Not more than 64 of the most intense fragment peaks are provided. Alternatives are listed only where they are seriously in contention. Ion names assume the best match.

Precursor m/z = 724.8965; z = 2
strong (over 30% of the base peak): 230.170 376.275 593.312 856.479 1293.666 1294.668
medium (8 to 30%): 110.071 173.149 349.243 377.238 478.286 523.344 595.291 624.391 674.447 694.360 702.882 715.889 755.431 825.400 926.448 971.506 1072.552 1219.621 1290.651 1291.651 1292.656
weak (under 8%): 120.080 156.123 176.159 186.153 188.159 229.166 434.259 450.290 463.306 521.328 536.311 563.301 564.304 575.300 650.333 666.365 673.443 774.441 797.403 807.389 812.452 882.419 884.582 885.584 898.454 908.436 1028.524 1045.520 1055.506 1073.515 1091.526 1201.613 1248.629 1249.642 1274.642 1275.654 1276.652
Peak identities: 376.28: y_1, 523.34: y_2, 624.39: y_3, 755.43: y_4, 856.48: y_5, 971.51: y_6, 1072.55: y_7, 377.24: b_1, 478.29: b_2, 593.31: b_3, 694.36: b_4, 825.40: b_5, 926.45: b_6, 1073.52: b_7, 575.30: b_3-H2O, 807.39: b_5-H2O, 908.44: b_6-H2O, 1055.51: b_7-H2O, 349.24: a_1, 450.29: a_2, 666.37: a_4, 797.40: a_5, 898.45: a_6, 1045.52: a_7, 715.89: prec-H2O²⁺, 120.08: immonium F, 230.17: whole tag
Candidate sequences: {"(tmt)-FTDTMTFK(tmt)": "confident"}
Formula: C61[13C]8H107N11[15N]2O18S | Explained intensity: 61% | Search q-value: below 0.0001 | Protein's organism: Mus musculus | Order not fixed by the main ion series: none

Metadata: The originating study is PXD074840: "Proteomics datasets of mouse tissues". Species sampled: Mus musculus. Sample details: strain: C57BL/6N; sex: male and female mixed in TMT set. Enzyme used for proteolysis: trypsin. Spectra were acquired by HCD fragmentation; the instrument was Orbitrap Exploris 240.